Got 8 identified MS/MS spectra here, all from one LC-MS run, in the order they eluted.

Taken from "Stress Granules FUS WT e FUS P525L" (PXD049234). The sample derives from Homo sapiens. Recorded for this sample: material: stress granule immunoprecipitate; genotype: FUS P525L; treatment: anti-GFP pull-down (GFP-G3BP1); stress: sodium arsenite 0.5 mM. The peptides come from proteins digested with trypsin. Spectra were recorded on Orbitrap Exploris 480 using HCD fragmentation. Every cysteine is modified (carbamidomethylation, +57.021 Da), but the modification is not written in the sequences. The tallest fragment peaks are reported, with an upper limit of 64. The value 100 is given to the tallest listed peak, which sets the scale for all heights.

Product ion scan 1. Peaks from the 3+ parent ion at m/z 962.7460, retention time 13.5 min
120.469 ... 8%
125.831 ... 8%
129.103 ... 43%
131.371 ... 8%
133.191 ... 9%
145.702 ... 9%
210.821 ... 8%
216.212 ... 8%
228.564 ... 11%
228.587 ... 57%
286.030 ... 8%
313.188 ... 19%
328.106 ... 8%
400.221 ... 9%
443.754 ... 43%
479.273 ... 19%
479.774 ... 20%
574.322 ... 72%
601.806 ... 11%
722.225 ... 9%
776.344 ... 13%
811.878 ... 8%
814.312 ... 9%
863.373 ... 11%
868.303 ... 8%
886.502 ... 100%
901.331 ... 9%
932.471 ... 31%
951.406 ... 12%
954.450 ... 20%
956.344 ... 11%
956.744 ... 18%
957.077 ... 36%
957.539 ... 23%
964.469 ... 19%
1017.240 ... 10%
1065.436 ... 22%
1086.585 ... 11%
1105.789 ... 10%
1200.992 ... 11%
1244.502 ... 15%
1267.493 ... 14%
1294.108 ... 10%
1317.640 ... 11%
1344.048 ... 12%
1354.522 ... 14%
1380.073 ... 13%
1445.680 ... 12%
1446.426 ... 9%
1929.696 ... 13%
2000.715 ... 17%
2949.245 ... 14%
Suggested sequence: KAAESSSDSSDSDSSEDDEAPSKPAGTTK
Assignment confidence: strong
Calculated mass: 2885.2170 Da
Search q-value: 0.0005
What each peak is:
- 129.10: y1-H2O+
- 313.19: internal PSK
- 400.22: b4+
- 443.75: y9++
- 479.27: y10++
- 479.77: y10++ isotope
- 574.32: y6+
- 776.34: b8+
- 863.37: b9+
- 886.50: y9+
- 956.34: b19-H2O++
- 956.74: p-H2O+++
- 957.08: p-NH3+++
- 957.54: y10+
- 1065.44: b11+
- 1086.59: y11+
- 1267.49: b13+
- 1344.05: y27++
- 1354.52: b14+
- 1445.68: y14+
- 1929.70: b19+

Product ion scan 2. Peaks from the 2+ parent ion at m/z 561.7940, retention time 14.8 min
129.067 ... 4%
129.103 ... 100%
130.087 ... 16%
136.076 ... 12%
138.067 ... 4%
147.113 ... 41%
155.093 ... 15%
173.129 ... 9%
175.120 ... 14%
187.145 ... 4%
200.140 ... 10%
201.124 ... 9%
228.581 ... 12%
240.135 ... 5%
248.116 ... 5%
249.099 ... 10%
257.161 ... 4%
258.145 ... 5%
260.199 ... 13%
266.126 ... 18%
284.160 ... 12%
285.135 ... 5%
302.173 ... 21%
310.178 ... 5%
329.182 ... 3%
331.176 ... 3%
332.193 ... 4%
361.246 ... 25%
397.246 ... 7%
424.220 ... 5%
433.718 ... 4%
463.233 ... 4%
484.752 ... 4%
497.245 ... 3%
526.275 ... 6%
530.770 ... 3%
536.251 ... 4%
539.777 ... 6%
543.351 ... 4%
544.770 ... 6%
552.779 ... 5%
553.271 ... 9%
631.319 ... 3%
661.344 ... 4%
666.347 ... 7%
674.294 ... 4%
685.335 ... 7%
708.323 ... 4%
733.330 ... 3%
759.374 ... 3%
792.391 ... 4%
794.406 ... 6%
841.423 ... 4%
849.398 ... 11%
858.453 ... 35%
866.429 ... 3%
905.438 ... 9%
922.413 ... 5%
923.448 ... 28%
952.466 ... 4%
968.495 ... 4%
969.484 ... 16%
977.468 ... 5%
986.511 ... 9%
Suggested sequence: AKEQIENYK
Assignment confidence: very strong
Calculated mass: 1121.5717 Da
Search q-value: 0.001
What each peak is:
- 129.10: y1-H2O+
- 130.09: y1-NH3+
- 136.08: imm(Y)
- 147.11: y1+
- 200.14: b2+
- 310.18: y2+
- 329.18: b3+
- 424.22: y3+
- 526.28: y8++
- 666.35: y5+
- 794.41: y6+
- 905.44: y7-H2O+
- 923.45: y7+

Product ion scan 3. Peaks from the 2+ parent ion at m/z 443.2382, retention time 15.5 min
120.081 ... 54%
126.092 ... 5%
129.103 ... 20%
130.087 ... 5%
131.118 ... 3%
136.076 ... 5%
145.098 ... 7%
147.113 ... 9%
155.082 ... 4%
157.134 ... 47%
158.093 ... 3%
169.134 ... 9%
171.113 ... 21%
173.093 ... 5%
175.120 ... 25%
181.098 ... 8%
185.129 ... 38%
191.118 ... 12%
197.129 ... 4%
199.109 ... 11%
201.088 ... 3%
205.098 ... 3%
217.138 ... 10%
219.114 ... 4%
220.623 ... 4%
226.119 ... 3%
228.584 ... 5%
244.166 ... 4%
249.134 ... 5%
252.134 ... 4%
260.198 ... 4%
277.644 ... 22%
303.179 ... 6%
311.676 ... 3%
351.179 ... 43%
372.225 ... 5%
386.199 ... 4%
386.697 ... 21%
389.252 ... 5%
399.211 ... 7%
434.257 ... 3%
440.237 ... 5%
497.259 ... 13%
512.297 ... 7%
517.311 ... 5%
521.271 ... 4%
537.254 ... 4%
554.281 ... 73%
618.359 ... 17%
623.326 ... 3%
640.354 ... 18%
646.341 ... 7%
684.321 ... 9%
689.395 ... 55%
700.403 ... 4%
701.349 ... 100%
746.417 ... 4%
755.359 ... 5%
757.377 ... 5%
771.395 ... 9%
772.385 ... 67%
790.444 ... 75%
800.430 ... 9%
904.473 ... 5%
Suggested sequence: IAFGGHQR
Assignment confidence: very strong
Calculated mass: 884.4617 Da
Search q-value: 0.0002
What each peak is:
- 120.08: imm(F)
- 157.13: a2+
- 158.09: y1-NH3+
- 175.12: y1+
- 185.13: b2+
- 191.12: internal AF-CO
- 205.10: internal FG
- 219.11: internal AF
- 249.13: y4++
- 277.64: y5++
- 303.18: y2+
- 351.18: y6++
- 386.70: y7++
- 440.24: y3+
- 497.26: y4+
- 537.25: y5-NH3+
- 554.28: y5+
- 684.32: y6-NH3+
- 701.35: y6+
- 755.36: y7-NH3+
- 772.39: y7+

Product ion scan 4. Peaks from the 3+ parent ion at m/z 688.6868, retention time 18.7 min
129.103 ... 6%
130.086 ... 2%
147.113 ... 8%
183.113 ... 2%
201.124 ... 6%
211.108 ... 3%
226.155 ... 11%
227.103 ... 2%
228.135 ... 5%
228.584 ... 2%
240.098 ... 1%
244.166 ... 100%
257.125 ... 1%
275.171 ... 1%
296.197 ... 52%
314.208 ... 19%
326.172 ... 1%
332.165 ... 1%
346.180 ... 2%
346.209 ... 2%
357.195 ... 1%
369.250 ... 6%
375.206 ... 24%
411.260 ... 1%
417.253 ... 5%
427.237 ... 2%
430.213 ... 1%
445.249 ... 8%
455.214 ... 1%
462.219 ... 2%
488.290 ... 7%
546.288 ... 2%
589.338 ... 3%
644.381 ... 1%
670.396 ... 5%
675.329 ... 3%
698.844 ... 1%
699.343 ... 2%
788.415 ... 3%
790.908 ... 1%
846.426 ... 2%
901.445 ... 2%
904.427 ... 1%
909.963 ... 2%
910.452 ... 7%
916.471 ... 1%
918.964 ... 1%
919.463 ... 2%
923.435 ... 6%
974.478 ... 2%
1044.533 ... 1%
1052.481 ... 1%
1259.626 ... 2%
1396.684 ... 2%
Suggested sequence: VQQQALHSQQQLEAEAQK
Assignment confidence: very strong
Calculated mass: 2063.0396 Da
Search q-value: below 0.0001
What each peak is:
- 129.10: y1-H2O+
- 130.09: y1-NH3+
- 147.11: y1+
- 211.11: b2-NH3+
- 228.14: b2+
- 275.17: y2+
- 346.21: y3+
- 546.29: y5+
- 675.33: y6+
- 698.84: y12++
- 699.34: y12++ isotope
- 788.42: y7+
- 790.91: y14++
- 846.43: y15-NH3++
- 909.96: y16-H2O++
- 910.45: y16-NH3++
- 916.47: y8+
- 918.96: y16++
- 919.46: y16++ isotope
- 974.48: y17-NH3++
- 1044.53: y9+
- 1259.63: y11+
- 1396.68: y12+

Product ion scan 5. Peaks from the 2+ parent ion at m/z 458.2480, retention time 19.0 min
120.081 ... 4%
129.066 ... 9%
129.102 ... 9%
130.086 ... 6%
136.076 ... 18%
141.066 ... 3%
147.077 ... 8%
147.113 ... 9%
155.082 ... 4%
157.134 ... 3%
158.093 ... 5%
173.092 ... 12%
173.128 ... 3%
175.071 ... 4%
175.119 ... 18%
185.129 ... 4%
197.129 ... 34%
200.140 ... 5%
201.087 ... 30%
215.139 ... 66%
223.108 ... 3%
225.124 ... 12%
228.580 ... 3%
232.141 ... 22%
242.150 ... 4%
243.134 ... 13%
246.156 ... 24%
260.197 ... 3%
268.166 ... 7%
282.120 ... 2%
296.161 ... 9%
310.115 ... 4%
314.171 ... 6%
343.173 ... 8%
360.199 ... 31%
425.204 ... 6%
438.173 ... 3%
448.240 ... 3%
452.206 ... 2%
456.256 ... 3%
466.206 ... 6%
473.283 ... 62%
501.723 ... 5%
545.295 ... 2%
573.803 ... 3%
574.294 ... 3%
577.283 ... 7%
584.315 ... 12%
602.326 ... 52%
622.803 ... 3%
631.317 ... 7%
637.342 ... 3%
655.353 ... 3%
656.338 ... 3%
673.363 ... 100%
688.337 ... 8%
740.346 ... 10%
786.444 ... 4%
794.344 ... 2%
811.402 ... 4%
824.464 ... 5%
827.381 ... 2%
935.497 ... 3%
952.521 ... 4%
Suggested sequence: ELAELQGR
Assignment confidence: very strong
Calculated mass: 914.4821 Da
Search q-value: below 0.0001
What each peak is:
- 157.13: internal LA-CO
- 158.09: y1-NH3+
- 173.09: internal AE-CO
- 175.12: y1+
- 185.13: internal LA
- 201.09: internal AE
- 215.14: a2+
- 225.12: b2-H2O+
- 232.14: y2+
- 242.15: internal LQ
- 243.13: b2+
- 296.16: b3-H2O+
- 314.17: b3+
- 343.17: y3-NH3+
- 360.20: y3+
- 425.20: b4-H2O+
- 456.26: y4-NH3+
- 473.28: y4+
- 584.32: y5-H2O+
- 602.33: y5+
- 655.35: y6-H2O+
- 656.34: y6-NH3+
- 673.36: y6+
- 786.44: y7+

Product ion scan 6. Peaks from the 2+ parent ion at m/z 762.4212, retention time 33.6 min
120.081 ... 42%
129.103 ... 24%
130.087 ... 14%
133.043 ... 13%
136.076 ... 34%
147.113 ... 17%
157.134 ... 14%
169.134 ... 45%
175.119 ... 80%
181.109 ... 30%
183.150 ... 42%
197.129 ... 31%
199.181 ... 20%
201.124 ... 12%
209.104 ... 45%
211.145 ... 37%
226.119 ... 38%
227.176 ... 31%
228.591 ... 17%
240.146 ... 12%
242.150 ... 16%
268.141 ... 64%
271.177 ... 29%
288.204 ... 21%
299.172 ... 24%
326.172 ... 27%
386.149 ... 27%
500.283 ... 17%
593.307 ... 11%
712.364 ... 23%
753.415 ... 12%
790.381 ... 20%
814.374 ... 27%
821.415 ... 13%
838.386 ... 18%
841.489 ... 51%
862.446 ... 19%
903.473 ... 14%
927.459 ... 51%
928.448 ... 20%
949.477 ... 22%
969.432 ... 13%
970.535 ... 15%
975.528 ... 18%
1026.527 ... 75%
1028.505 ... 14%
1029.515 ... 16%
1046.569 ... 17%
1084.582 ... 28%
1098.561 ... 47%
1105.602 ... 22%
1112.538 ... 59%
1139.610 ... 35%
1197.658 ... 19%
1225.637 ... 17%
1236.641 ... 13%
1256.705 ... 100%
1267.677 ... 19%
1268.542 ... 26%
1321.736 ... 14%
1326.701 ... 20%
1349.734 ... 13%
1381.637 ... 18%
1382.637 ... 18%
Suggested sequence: [Gln->pyro-Glu]-QRPLALNTVEMLR
Assignment confidence: very strong
Calculated mass: 1522.8290 Da
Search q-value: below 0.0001
What each peak is:
- 175.12: y1+
- 240.15: a2+
- 268.14: b2+
- 271.18: y2-NH3+
- 288.20: y2+
- 299.17: internal ALN
- 753.42: p-H2O++
- 862.45: y7+
- 975.53: y8+
- 1046.57: y9+
- 1105.60: b10+
- 1236.64: b11+
- 1256.71: y11+
- 1321.74: a12+
- 1349.73: b12+

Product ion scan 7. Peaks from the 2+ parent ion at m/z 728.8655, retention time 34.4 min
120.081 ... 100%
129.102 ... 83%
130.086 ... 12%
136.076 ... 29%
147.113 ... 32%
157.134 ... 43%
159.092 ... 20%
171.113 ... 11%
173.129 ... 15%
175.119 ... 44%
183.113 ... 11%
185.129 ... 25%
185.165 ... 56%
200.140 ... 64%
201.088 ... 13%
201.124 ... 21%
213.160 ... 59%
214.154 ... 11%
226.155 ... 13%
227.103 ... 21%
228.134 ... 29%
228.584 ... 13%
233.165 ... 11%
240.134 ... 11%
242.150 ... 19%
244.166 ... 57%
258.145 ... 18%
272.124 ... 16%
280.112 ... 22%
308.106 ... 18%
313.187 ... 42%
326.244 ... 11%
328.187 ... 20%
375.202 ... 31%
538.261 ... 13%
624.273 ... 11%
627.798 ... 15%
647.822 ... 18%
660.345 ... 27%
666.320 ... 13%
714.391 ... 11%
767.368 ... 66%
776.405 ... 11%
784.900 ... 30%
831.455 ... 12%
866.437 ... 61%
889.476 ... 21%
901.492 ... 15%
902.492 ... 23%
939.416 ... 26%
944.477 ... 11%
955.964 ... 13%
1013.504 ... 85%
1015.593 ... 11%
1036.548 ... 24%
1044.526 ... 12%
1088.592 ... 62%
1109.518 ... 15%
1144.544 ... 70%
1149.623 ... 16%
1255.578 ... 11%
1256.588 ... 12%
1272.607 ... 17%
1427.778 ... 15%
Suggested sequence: ALQMFVTQFTDR
Assignment confidence: very strong
Calculated mass: 1455.7180 Da
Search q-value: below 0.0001
What each peak is:
- 120.08: imm(F)
- 157.13: a2+
- 175.12: y1+
- 185.13: b2+
- 313.19: b3+
- 538.26: y4+
- 627.80: y10-H2O++
- 666.32: y5+
- 767.37: y6+
- 866.44: y7+
- 1013.50: y8+
- 1144.54: y9+
- 1255.58: y10-NH3+
- 1256.59: y10-NH3+ isotope
- 1272.61: y10+

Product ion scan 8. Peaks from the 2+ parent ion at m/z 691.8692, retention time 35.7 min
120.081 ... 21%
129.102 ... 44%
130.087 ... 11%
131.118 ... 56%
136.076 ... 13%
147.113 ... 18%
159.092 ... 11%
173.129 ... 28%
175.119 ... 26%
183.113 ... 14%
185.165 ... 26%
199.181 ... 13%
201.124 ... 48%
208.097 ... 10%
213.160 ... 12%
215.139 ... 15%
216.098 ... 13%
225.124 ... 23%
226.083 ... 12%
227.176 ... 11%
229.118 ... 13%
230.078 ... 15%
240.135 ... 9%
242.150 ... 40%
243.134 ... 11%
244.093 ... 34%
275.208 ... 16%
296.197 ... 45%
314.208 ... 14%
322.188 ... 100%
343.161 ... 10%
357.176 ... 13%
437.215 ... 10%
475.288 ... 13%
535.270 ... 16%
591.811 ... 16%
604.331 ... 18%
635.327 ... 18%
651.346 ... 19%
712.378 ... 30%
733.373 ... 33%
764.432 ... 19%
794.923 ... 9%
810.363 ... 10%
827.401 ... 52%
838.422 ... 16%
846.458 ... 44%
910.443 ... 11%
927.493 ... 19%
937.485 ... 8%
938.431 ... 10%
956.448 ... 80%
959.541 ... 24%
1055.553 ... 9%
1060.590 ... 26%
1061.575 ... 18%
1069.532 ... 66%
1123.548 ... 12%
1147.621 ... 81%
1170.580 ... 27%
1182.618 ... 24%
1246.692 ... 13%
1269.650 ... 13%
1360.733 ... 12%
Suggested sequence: LSLLEDFKDFR
Assignment confidence: very strong
Calculated mass: 1381.7242 Da
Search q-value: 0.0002
What each peak is:
- 120.08: imm(F)
- 173.13: a2+
- 175.12: y1+
- 183.11: b2-H2O+
- 199.18: internal LL-CO
- 201.12: b2+
- 215.14: internal LE-CO
- 225.12: internal LE-H2O
- 227.18: internal LL
- 243.13: internal LE
- 296.20: b3-H2O+
- 314.21: b3+
- 322.19: y2+
- 437.22: y3+
- 535.27: y8++
- 591.81: y9++
- 635.33: y10++
- 712.38: y5+
- 827.40: y6+
- 938.43: y7-H2O+
- 956.45: y7+
- 1069.53: y8+
- 1182.62: y9+
- 1269.65: y10+
Probably co-isolated: LQNELDNVSTLLEEAEKK (3+), giving y1+ 147.11, b2+ 242.15, y2+ 275.21, y4+ 475.29, y5+ 604.33, y6+ 733.37, y7+ 846.46, y8+ 959.54, y9+ 1060.59, y10+ 1147.62, y11+ 1246.69, y12+ 1360.73